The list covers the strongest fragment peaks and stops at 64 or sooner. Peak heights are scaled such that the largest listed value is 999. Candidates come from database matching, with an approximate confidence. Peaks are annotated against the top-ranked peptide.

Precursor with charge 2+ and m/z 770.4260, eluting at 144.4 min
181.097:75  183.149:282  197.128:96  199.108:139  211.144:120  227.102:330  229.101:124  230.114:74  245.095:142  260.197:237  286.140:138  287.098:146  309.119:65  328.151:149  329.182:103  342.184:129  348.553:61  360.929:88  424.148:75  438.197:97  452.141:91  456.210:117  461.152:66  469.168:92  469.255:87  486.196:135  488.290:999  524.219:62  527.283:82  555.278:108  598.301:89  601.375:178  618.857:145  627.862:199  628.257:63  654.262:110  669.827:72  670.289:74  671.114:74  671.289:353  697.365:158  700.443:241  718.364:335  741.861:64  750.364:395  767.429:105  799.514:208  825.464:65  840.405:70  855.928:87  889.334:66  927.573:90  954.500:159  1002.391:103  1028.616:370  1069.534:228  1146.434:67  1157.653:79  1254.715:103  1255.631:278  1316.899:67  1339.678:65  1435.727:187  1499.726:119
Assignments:
260.197 → y2
488.290 → y4
601.375 → y5
700.443 → y6
799.514 → y7
927.573 → y8
1028.616 → y9
1157.653 → y10
1254.715 → y11
627.862 → y11^2
286.140 → b3
840.405 → b8
618.857 → y11-H2O^2
328.151 → internal-PET
329.182 → internal-TQV
342.184 → internal-LPM
456.210 → internal-PETQ
555.278 → internal-PETQV
First choice: LGDPETQVVLPMLK
Confidence: 0.99
Molecular formula: C69H118N16O21S
Mass error: -0.2 ppm
Explained intensity: 38%
Bonds covered: 9 of 13
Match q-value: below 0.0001
Taxon: Chlorobaculum tepidum

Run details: The sample is from Chlorobaculum tepidum TLS. Sample conditions: material: whole cell lysate; time: 40 hours post incubation. The protein sample was treated with trypsin for digestion. Which fragmentation method? HCD.